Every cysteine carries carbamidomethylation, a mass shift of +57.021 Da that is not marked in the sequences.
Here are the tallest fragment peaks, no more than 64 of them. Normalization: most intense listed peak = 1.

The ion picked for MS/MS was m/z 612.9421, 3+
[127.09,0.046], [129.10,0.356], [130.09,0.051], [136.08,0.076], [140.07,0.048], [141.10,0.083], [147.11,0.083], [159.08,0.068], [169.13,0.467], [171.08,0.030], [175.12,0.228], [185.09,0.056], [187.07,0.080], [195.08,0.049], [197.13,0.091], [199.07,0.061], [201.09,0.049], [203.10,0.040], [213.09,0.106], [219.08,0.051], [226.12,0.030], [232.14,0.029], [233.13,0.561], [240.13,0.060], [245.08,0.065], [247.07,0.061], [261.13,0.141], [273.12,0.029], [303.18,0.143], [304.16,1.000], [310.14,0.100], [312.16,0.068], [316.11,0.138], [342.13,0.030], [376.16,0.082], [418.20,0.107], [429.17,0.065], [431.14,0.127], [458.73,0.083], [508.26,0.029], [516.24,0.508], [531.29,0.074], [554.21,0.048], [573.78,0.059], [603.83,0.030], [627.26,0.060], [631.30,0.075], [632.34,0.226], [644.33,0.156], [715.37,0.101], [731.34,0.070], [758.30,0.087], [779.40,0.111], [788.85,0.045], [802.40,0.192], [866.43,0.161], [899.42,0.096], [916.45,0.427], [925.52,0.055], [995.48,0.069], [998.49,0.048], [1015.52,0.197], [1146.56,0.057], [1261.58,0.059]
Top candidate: M(+15.99)LDAEDMVNSAKPDER (confident, 99%)
Mods: oxidation on M1
Formula: C73H121N21O30S2
Calculated mass: 1835.8030 Da
Mass error: +0.8 ppm
Bond coverage: 12 of 15
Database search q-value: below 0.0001
From protein: F-actin cross-linking protein (DPMN_090261, A0A9D4KXE1)
Organism: Dreissena polymorpha
Observed mass: 1835.804 Da
Peak annotations:
304.16: y2
233.13: a2
516.24: y4
916.45: y8
175.12: y1
1015.52: y9
802.40: y7
644.33: y5
261.13: b2
316.11: internal-DAE
431.14: internal-DAED
213.09: internal-PD
715.37: y6
899.42: y8-NH3
197.13: b2-CH4SO
758.30: b7-CH4SO
458.73: y8²⁺
376.16: b3
187.07: internal-DA
631.30: y11²⁺
731.34: y13²⁺
159.08: internal-SA
312.16: b3-CH4SO
245.08: internal-ED
247.07: internal-DM
627.26: b6-CH4SO
573.78: y10²⁺
1261.58: y11
1146.56: y10
185.09: internal-PD-CO
219.08: internal-DM-CO
201.09: internal-AE
998.49: y9-NH3
788.85: y14²⁺
342.13: internal-PDE
508.26: y9²⁺
273.12: internal-NSA

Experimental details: Species: Dreissena polymorpha. Enzyme used for proteolysis: trypsin. What were the spectra measured on? Q Exactive.